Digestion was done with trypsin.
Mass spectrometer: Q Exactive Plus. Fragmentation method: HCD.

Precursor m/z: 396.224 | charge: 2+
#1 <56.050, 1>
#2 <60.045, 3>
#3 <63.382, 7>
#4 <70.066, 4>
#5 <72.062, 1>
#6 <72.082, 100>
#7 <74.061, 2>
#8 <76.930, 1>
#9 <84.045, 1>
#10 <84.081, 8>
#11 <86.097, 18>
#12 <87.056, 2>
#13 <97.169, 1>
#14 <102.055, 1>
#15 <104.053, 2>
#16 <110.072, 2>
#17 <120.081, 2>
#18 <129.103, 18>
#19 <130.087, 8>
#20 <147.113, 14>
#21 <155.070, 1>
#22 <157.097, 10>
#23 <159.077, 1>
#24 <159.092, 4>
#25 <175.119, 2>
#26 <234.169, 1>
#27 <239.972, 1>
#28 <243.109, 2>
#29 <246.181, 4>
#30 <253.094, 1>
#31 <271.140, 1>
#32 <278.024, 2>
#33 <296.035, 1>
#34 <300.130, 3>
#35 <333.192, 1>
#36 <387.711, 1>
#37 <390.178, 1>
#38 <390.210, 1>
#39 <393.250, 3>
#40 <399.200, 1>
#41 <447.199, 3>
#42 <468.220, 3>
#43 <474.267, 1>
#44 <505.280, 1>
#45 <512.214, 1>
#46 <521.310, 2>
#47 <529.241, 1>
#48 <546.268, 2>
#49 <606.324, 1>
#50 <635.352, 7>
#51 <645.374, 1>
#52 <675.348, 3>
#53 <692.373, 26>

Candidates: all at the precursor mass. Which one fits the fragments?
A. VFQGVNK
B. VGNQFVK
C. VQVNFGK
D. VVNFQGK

VGNQFVK (B). Series b and y, matched ions: 2 for A, 10 for B, 2 for C and 2 for D.

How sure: very strong
Annotation: 72.08 imm(V); 84.05 imm(Q-NH3); 84.08 imm(K-NH3); 87.06 imm(N); 120.08 imm(F); 129.10 a(2); 130.09 y(1)-NH3; 147.11 y(1); 157.10 b(2); 243.11 internal NQ; 246.18 y(2); 271.14 b(3); 300.13 internal GNQ; 387.71 prec-NH3++; 390.18 internal NQF; 393.25 y(3); 399.20 b(4); 447.20 internal GNQF; 521.31 y(4); 529.24 b(5)-NH3; 546.27 b(5); 635.35 y(5); 675.35 y(6)-NH3; 692.37 y(6)